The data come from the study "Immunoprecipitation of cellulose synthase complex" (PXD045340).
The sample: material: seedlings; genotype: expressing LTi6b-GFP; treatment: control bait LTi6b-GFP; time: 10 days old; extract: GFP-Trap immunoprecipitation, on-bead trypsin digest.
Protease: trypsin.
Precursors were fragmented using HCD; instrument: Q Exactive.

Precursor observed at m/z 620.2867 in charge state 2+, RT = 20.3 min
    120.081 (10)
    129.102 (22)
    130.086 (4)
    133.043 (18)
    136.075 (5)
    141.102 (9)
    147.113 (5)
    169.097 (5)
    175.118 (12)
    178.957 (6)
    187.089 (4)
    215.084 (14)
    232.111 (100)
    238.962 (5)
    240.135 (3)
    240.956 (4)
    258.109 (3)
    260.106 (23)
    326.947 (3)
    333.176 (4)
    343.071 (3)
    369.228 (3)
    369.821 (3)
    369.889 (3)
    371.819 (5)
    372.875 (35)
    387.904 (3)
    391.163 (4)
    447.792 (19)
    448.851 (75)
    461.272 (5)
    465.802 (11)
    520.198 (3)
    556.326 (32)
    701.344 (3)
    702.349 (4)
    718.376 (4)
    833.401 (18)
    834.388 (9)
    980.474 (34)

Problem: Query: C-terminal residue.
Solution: Lysine (K)

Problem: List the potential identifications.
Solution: C(cam)VFDQEKADK [99%]

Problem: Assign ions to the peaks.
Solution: 120.081 = F immonium, 129.102 = y1-H2O, 130.086 = y1-NH3, 133.043 = a1, 147.113 = y1, 232.111 = a2, 258.109 = internal-QE, 260.106 = b2, 333.176 = y3, 391.163 = internal-FDQ, 461.272 = y4, 701.344 = y6-NH3, 718.376 = y6, 833.401 = y7, 980.474 = y8

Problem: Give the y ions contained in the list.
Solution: y1, y3, y4, y6, y7 and y8.

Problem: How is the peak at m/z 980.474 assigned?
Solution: m/z 980.474 is identified as y8, representing the last 8 residues (FDQEKADK), charge 1+.